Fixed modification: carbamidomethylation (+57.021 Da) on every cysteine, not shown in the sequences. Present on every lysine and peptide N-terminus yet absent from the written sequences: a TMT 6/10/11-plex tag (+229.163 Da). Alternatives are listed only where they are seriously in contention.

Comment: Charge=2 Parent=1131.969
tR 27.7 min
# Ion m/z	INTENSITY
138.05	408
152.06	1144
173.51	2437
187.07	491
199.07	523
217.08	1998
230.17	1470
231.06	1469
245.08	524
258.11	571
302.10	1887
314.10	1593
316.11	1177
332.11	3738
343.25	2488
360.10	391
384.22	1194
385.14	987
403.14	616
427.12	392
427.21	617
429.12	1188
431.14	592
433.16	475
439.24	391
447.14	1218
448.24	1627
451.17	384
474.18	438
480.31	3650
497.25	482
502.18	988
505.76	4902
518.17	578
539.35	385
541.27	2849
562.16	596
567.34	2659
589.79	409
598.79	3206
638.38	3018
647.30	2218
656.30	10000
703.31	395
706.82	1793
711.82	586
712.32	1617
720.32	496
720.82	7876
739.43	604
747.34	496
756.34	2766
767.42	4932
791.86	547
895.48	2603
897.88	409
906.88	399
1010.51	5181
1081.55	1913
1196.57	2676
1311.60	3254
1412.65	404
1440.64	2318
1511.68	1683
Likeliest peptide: LHSAEQDADDEAADDTDDT
Confidence in the match: high, 99%
PTMs: only the fixed ones
Elemental formula: C86[13C]4H136N23[15N]O44
Calculated monoisotopic mass: 2261.9247 Da
Share of listed intensity explained: 77%
Backbone bonds with an ion: 14 of 18
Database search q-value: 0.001
Protein match: (E3-independent) E2 ubiquitin-conjugating enzyme (UBE2O, Q9C0C9)
Species: Homo sapiens
Measured neutral mass: 2261.923 Da
Cleavage: one end was not made by the enzyme
Identified fragments: 656.30 -> b(10)²⁺; 720.82 -> b(11)²⁺; 1010.51 -> b(7); 767.42 -> b(5); 332.11 -> y(3)-H2O; 480.31 -> b(2); 1311.60 -> b(10); 598.79 -> b(9)²⁺; 638.38 -> b(4); 756.34 -> b(12)²⁺; 1196.57 -> b(9); 567.34 -> b(3); 895.48 -> b(6); 343.25 -> b(1); 1440.64 -> b(11); 647.30 -> b(10)-H2O²⁺; 217.08 -> y(2)-H2O; 1081.55 -> b(8); 302.10 -> int DAD; 1511.68 -> b(12); 712.32 -> b(11)-NH3²⁺; 230.17 -> tag ion; 231.06 -> int DD; 447.14 -> int DDTD; 316.11 -> int DEA; 403.14 -> int ADDT; 739.43 -> a(5); 431.14 -> int ADDE; 711.82 -> b(11)-H2O²⁺; 258.11 -> int EQ; 791.86 -> b(13)²⁺; 245.08 -> int DE; 747.34 -> b(12)-H2O²⁺; 187.07 -> int DA; 433.16 -> y(4)-H2O; 897.88 -> b(15)-H2O²⁺; 589.79 -> b(9)-H2O²⁺; 1412.65 -> a(11); 906.88 -> b(15)²⁺; 360.10 -> int DDE; 539.35 -> a(3); 451.17 -> y(4)

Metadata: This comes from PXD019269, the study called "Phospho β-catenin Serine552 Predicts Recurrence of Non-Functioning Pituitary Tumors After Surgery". The sample material stems from Homo sapiens. The peptides come from proteins digested with trypsin. Run on LTQ Orbitrap, fragmented with HCD.